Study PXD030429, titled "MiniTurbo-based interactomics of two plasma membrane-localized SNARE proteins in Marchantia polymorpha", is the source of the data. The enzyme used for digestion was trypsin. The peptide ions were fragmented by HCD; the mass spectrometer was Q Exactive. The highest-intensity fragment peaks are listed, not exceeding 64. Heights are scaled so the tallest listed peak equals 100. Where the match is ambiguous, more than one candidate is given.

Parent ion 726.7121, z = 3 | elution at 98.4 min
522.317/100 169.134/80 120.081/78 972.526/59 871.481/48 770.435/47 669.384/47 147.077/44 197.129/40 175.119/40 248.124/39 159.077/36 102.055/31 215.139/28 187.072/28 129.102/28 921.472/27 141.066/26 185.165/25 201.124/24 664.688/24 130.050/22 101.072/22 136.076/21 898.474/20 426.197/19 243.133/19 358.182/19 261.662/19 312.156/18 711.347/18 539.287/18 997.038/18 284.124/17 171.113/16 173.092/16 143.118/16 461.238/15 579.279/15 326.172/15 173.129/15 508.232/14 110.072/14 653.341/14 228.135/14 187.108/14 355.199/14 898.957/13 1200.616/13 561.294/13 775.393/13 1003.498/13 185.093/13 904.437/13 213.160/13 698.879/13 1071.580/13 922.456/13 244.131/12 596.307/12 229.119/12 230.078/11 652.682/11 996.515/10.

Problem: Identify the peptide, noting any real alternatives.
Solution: GEPVDNLGPVEVTTTFPIHR
Confidence in the match: confident

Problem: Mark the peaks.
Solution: {"immonium E": 102.055, "immonium H": 110.072, "immonium F": 120.081, "a2": 159.077, "y1": 175.119, "b2": 187.072, "y4²⁺": 261.662, "b3": 284.124, "internal PVD": 312.156, "internal EPV": 326.172, "internal PVDN": 426.197, "y4": 522.317, "internal PVDNL": 539.287, "internal PVDNLG": 596.307, "y18³⁺": 664.688, "y5": 669.384, "y12²⁺": 698.879, "y6": 770.435, "y7": 871.481, "y16²⁺": 898.474, "y8": 972.526, "y9": 1071.580}